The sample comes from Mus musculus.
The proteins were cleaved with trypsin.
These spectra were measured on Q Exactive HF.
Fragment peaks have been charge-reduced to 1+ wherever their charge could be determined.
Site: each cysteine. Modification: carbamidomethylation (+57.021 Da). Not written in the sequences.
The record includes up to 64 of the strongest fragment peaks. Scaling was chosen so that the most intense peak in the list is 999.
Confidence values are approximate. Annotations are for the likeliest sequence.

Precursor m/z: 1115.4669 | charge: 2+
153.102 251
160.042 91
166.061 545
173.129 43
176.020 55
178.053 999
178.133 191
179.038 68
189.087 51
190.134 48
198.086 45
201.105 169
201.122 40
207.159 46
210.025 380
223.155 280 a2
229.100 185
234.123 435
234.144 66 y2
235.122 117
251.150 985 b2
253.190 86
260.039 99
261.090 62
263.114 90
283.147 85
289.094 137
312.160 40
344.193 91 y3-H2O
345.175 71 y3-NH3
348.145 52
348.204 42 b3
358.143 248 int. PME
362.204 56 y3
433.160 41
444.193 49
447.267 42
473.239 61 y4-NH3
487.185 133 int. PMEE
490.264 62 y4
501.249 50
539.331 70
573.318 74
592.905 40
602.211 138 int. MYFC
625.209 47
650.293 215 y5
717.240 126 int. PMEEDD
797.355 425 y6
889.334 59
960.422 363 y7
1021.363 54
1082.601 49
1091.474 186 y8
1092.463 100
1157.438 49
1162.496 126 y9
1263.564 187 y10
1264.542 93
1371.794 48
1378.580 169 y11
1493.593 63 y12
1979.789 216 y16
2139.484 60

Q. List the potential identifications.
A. IHPMEEDDTAMYFCQQSK (0.99)

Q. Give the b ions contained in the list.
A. b2 and b3.

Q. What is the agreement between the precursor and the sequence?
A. Theoretical m/z = 1115.4661, thus error = +0.7 ppm.